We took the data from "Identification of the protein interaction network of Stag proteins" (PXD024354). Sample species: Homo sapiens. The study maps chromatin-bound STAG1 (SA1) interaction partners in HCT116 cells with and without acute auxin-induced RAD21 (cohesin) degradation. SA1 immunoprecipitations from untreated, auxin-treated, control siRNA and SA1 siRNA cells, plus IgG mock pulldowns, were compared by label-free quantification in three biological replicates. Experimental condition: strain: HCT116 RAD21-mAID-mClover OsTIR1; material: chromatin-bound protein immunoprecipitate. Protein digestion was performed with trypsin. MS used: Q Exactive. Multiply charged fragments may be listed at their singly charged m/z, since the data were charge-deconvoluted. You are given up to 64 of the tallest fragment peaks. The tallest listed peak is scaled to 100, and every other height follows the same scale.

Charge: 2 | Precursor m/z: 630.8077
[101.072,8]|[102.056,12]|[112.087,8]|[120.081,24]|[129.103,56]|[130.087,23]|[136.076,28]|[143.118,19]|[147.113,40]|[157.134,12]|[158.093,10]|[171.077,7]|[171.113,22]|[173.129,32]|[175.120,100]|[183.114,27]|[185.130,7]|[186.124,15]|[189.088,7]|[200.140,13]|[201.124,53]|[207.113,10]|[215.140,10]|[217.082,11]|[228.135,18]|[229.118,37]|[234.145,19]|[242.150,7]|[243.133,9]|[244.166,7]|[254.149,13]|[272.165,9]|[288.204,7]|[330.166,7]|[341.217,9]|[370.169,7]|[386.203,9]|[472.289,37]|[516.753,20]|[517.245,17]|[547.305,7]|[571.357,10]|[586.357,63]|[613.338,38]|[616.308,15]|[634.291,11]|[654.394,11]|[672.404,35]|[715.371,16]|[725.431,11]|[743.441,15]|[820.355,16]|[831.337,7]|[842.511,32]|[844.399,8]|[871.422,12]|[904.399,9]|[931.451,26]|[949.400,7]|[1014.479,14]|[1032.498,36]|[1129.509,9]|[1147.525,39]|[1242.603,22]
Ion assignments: nothing assigned
Shortlist: no reliable match